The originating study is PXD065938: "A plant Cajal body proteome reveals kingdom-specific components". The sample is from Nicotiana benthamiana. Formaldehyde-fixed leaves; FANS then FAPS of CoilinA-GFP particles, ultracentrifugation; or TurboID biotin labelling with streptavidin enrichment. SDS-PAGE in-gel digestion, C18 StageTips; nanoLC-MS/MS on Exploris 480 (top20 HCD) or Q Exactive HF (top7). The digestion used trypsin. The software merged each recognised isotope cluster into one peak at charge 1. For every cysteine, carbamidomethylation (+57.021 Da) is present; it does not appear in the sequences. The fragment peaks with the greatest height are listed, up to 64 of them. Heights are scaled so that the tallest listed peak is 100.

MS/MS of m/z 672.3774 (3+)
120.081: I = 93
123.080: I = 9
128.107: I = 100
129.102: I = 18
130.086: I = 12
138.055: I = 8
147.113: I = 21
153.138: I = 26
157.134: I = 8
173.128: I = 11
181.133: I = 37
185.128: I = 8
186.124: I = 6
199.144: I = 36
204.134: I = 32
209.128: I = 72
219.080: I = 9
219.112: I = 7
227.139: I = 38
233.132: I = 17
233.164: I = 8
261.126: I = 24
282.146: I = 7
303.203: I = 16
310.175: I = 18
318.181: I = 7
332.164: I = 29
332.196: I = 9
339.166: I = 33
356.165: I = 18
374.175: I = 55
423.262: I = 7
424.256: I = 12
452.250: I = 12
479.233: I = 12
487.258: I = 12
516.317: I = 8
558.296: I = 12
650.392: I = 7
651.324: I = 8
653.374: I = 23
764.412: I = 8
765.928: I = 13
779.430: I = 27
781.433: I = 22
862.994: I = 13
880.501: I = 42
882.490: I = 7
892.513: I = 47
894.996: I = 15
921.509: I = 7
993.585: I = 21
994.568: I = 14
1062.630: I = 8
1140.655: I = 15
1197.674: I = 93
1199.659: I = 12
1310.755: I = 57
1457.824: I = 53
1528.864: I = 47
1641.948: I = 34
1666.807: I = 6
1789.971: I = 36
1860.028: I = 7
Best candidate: (+42.01)-LAM(+15.99)LAFLGFIVQHNVVGK (0.70) or anything else (0.30)
Observed mass: 2014.110 Da
Peak annotations:
mz,ion
120.081,F immonium
128.107,a1
129.102,y1-H2O
130.086,y1-NH3
147.113,y1
157.134,LA-CO internal
185.128,LA internal
186.124,y2-H2O
199.144,a2
204.134,y2
209.128,b2-H2O
219.080,AM(+15.99) internal
219.112,AF internal
227.139,b2
233.132,M(+15.99)L-CO internal
261.126,M(+15.99)L internal
303.203,y3
310.175,b3-CH4SO
318.181,FLG internal
332.164,AM(+15.99)L internal
332.196,LAF internal
356.165,b3-H2O
374.175,b3
423.262,b4-CH4SO
479.233,M(+15.99)LAF internal
487.258,b4
516.317,y5
558.296,b5
653.374,y6
764.412,y7-NH3
781.433,y7
862.994,y16-CH4SO++
880.501,y8
894.996,y16++
993.585,y9
1140.655,y10
1197.674,y11
1310.755,y12
1457.824,y13
1528.864,y14
1641.948,y15
1860.028,y17